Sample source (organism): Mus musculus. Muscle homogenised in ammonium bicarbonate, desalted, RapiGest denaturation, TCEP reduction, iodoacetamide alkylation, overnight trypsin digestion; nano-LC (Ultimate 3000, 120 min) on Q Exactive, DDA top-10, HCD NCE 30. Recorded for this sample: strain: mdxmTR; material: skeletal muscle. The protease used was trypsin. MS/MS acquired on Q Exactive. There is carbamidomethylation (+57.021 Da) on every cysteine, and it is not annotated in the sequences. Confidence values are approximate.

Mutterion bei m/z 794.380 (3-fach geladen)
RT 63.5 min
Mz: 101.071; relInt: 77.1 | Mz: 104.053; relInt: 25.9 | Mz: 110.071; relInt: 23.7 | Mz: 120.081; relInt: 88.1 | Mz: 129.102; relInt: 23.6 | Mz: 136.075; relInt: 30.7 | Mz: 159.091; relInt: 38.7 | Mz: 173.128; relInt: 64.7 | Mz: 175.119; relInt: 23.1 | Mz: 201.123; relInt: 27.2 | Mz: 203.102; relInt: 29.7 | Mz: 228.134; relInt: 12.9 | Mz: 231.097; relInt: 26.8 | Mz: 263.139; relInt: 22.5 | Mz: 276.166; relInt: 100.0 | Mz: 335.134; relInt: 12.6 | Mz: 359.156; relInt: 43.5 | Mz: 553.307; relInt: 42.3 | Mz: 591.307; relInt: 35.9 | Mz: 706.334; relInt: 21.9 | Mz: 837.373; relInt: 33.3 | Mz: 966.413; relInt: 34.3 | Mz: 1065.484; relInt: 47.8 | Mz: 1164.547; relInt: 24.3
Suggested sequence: TEQVTFGGPTAQVVEMDLSDTR - 0.90
Modified residues: none
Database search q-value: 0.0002
Labelled peaks:
175.119: y(1)
276.166: y(2)
591.307: y(5)
837.373: y(7)
966.413: y(8)
1065.484: y(9)
1164.547: y(10)
231.097: b(2)
359.156: b(3)
706.334: b(6)
203.102: a(2)
173.128: int VT-CO
201.123: int VT
228.134: int QV
101.071: imm. Q
104.053: imm. M
120.081: imm. F